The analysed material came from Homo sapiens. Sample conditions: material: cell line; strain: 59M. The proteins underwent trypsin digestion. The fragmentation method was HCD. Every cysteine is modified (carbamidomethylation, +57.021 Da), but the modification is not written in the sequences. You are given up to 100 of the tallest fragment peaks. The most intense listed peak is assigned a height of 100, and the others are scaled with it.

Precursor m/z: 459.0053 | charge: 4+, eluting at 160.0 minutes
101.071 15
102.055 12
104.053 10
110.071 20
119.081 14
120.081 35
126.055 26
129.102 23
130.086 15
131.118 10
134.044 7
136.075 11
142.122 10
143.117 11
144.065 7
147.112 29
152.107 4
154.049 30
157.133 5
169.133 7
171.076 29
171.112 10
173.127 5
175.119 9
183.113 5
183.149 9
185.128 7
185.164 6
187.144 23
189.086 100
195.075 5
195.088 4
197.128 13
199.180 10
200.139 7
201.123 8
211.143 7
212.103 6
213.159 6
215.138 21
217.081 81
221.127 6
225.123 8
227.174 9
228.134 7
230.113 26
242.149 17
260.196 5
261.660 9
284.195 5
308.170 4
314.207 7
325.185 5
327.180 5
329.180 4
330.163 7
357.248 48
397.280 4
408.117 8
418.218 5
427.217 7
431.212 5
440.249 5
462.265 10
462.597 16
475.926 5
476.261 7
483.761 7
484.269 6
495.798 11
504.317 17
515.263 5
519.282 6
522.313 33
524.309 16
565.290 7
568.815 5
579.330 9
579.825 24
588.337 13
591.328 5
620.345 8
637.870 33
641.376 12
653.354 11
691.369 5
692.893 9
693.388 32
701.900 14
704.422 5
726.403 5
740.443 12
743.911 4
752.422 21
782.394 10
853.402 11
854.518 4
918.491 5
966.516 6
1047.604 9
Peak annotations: 147.112 y1; 260.196 y2; 357.248 y3; 504.317 y4; 641.376 y5; 740.443 y6; 495.798 y8++; 1047.604 y9; 524.309 y9++; 588.337 y10++; 637.870 y11++; 701.900 y12++; 752.422 y13++; 217.081 b2; 330.163 b3; 431.212 b4; 129.102 y1-H2O; 130.086 y1-NH3; 579.825 y10-NH3++; 693.388 y12-NH3++; 743.911 y13-NH3++; 189.086 a2; 183.149 int(PL-CO); 185.164 int(LV-CO); 187.144 int(LT-CO); 195.088 int(GH); 197.128 int(LT-H2O); 200.139 int(QV-CO); 211.143 int(PL); 212.103 int(TQ-H2O); 213.159 int(LV); 215.138 int(LT); 228.134 int(QV); 230.113 int(TQ); 308.170 int(GHL); 329.180 int(TQV); 101.071 Q immonium; 102.055 E immonium; 110.071 H immonium; 120.081 F immonium
Assignment: SELTQVQGHLVHFPLK (prob. 0.99)
Modifications: none; Calculated mass: 1831.9945 Da; Precursor mass error: -1.3 ppm; Protein's organism: Homo sapiens; Precursor neutral mass: 1831.992 Da; Order not fixed by the main ion series: S1-E2, H9-L10
Further peaks fit a co-eluting peptide: LQVALAEMPLHR [z=3] - 175.119 y1; 242.149 b2; 522.313 y4; 653.354 y5; 782.394 y6; 966.516 y8